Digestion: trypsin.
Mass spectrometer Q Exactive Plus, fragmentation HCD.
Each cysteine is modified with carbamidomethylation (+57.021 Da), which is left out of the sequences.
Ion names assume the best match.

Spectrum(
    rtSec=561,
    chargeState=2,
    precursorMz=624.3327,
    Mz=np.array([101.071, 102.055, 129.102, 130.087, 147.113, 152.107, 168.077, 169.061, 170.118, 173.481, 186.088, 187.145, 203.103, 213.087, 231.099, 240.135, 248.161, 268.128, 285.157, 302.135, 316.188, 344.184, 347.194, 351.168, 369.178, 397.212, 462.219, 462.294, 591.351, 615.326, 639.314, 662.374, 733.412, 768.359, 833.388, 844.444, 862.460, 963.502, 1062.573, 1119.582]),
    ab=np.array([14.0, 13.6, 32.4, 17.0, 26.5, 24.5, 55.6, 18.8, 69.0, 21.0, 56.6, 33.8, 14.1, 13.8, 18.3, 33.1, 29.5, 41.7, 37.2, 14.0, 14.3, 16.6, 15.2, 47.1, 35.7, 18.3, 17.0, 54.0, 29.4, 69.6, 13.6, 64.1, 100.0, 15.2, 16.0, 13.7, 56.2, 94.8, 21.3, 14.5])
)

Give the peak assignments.
- y6, 733.412
- y8, 963.502
- parent-H2O++, 615.326
- y5, 662.374
- b2, 186.088
- y7, 862.460
- b2-H2O, 168.077
- y3, 462.294
- b3-NH3, 268.128
- b3, 285.157
- b4-NH3, 369.178
- y1-H2O, 129.102
- y2, 248.161
- y1, 147.113
- y9, 1062.573
- b2-NH3, 169.061
- internal-TE, 231.099
- y1-NH3, 130.087
- internal-EK(hib), 344.184
- b8-H2O, 768.359
- internal-K(hib)T, 316.188
- internal-TE-CO, 203.103
- internal-TEA, 302.135
- a1, 101.071
- internal-TE-H2O, 213.087
- y7-H2O, 844.444
- Imm-E, 102.055
- b7-H2O, 639.314

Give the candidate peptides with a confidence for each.
QGVTEAAEK(hib)TK
Confidence: 90%

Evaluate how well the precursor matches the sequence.
The computed m/z is 624.3275; the error is therefore +8.3 ppm.

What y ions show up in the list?
y1, y2, y3, y5, y6, y7, y8 and y9.